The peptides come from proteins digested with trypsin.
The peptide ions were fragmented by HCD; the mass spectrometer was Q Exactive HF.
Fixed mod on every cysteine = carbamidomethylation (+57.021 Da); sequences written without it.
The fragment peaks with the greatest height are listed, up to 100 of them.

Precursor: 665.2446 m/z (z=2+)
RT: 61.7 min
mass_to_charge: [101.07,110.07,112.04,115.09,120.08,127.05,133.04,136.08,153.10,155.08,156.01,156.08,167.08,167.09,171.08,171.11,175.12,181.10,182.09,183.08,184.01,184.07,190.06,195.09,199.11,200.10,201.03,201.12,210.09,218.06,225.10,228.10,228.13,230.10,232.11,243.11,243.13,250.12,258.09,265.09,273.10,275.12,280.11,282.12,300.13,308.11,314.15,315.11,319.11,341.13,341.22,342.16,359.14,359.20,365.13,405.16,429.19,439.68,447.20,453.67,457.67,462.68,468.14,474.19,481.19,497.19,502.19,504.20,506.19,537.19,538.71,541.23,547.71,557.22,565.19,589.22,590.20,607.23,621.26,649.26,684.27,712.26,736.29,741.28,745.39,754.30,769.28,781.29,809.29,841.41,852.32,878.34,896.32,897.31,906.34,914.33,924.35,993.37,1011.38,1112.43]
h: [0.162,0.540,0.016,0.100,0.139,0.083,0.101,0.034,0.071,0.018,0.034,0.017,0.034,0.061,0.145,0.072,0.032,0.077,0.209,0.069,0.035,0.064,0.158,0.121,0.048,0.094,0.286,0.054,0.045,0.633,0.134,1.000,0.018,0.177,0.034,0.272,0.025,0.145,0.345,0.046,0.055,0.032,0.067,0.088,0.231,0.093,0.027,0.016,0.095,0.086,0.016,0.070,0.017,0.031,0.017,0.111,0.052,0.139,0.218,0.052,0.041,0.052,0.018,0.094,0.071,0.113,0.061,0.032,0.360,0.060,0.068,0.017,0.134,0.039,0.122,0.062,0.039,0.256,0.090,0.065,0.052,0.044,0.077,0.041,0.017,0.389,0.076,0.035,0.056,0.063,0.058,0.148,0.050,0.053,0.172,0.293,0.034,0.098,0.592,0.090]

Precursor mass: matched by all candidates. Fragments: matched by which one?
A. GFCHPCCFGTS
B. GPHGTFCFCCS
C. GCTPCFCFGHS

The answer is C, GCTPCFCFGHS.

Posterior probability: 0.99
Peak labels: 243.11 (y2); 300.13 (y3); 447.20 (y4); 607.23 (y5); 754.30 (y6); 914.33 (y7); 457.67 (y7²⁺); 1011.38 (y8); 506.19 (y8²⁺); 1112.43 (y9); 218.06 (b2); 319.11 (b3); 225.10 (y2-H2O); 282.12 (y3-H2O); 429.19 (y4-H2O); 589.22 (y5-H2O); 736.29 (y6-H2O); 896.32 (y7-H2O); 993.37 (y8-H2O); 497.19 (y8-H2O²⁺); 547.71 (y9-H2O²⁺); 190.06 (a2); 167.09 (GH-CO internal); 171.11 (TP-CO internal); 181.10 (TP-H2O internal); 195.09 (GH internal); 199.11 (TP internal); 230.10 (PC-CO internal); 258.09 (PC internal); 280.11 (CF-CO internal); 308.11 (CF internal); 341.13 (CTP-H2O internal); 342.16 (FGH internal); 359.14 (CTP internal); 365.13 (CFG internal); 405.16 (PCF internal); 468.14 (CFC internal); 502.19 (CFGH internal); 565.19 (PCFC internal); 712.26 (PCFCF internal); 769.28 (PCFCFG internal); 110.07 (H immonium); 120.08 (F immonium); 133.04 (C(cam) immonium)